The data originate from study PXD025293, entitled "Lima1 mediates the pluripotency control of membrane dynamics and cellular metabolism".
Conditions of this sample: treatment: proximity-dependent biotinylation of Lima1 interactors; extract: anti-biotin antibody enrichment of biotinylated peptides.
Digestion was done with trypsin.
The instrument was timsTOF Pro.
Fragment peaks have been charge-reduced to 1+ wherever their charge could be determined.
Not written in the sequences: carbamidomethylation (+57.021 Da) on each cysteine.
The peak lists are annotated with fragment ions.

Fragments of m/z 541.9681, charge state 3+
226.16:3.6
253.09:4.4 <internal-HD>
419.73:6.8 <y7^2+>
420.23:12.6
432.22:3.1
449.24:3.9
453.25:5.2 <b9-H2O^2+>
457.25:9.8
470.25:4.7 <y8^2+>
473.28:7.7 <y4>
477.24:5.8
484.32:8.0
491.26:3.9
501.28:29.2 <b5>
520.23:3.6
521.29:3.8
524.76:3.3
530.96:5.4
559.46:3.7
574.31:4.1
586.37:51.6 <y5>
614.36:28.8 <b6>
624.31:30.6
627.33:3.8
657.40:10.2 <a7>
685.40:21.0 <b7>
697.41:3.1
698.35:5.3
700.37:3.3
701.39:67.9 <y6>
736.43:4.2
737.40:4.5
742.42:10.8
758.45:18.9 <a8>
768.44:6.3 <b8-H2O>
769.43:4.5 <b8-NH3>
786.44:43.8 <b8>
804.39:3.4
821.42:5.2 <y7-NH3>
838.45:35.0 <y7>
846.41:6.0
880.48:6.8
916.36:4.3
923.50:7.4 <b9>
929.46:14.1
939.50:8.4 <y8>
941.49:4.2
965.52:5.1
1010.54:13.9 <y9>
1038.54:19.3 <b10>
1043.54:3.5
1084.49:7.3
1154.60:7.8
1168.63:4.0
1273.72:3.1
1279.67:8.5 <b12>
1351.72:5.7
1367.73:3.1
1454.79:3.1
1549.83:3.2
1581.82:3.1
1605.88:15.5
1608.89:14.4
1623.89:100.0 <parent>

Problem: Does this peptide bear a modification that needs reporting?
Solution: The answer is no.

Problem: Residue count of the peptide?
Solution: A total of 15 residues.

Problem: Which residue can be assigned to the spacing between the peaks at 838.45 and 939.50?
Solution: Spacing 101.05 -> threonine (T), residue mass 101.05.

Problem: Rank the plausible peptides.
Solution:
* RTAATIATHDLQAVR (0.99)

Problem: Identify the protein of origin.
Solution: Leucine-rich repeat-containing protein 47 (Lrrc47, Q505F5), residues 369 to 383.

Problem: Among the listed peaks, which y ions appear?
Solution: y4, y5, y6, y7, y8 and y9.

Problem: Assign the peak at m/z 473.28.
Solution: m/z 473.28 is due to y4, that is, the last 4 residues (QAVR), charge 1+.

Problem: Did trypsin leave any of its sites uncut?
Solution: Yes; the enzyme missed 1, after R1.